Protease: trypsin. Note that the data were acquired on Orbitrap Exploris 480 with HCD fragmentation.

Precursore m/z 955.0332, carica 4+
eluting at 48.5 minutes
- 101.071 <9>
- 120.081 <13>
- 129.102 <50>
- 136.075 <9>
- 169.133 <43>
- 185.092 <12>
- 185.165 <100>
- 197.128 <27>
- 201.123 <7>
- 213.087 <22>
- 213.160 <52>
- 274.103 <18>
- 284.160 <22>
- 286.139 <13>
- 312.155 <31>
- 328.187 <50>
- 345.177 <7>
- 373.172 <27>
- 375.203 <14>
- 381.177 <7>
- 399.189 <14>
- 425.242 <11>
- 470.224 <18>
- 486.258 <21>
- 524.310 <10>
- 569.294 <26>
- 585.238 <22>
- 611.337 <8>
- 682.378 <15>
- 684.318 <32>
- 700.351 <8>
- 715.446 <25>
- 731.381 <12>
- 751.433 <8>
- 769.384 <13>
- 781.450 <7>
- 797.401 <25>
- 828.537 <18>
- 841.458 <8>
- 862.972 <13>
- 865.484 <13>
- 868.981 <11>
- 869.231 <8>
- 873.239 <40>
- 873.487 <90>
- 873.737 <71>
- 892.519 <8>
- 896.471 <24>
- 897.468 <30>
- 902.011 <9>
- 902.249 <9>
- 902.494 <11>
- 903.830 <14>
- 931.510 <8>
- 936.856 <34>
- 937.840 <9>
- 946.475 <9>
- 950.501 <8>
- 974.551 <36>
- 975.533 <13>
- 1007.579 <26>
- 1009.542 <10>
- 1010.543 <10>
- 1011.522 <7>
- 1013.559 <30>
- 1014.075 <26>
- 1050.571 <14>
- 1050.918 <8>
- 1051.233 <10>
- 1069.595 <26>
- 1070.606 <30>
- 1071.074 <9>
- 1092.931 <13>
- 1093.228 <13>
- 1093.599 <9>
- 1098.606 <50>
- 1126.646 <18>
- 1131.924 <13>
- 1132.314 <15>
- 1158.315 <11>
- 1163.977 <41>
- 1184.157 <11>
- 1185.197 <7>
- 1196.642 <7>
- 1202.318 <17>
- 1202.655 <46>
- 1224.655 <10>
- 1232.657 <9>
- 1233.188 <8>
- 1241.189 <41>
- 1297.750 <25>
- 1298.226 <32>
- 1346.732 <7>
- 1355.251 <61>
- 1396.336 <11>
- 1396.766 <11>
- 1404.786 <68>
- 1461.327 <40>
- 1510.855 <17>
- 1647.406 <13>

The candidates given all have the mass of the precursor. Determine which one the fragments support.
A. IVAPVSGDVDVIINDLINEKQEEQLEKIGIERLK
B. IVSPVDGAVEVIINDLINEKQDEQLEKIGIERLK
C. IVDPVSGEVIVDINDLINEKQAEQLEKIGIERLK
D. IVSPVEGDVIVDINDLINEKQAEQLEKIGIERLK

It is C, IVDPVSGEVIVDINDLINEKQAEQLEKIGIERLK. In terms of matched b and y ions, the counts are 4 for A, 7 for B, 31 for C and 23 for D.

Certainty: very high, 99%
Fragment assignments: 101.071: imm Q, 129.102: y1-H2O, 169.133: internal PV-CO, 185.092: internal DP-CO, 185.165: a2, 197.128: internal PV, 213.087: internal DP, 213.160: b2, 274.103: internal SGE, 284.160: internal PVS, 286.139: internal GEV, 312.155: internal VDP, 328.187: b3, 373.172: internal VSGE, 399.189: internal DPVS, 425.242: b4, 470.224: internal PVSGE, 524.310: b5, 569.294: internal PVSGEV, 611.337: b6, 715.446: y6, 751.433: y19 3+, 797.401: b8, 828.537: y7, 865.484: y22 3+, 873.239: y31 4+, 873.487: y31 4+ 13C, 873.737: y31 4+ 13C2, 896.471: b9, 903.830: y23 3+, 936.856: y24 3+, 974.551: y25 3+, 1007.579: y26 3+, 1009.542: b10, 1010.543: b10 13C, 1013.559: y17 2+, 1050.571: y27 3+, 1069.595: y28 3+, 1098.606: y29 3+, 1126.646: y19 2+, 1163.977: y31 3+, 1184.157: y20 2+, 1202.318: y32 3+, 1202.655: y32 3+ 13C, 1232.657: y21-NH3 2+, 1241.189: y21 2+, 1297.750: y22 2+, 1346.732: y23-NH3 2+, 1355.251: y23 2+, 1404.786: y24 2+, 1461.327: y25 2+, 1510.855: y26 2+, 1647.406: y29 2+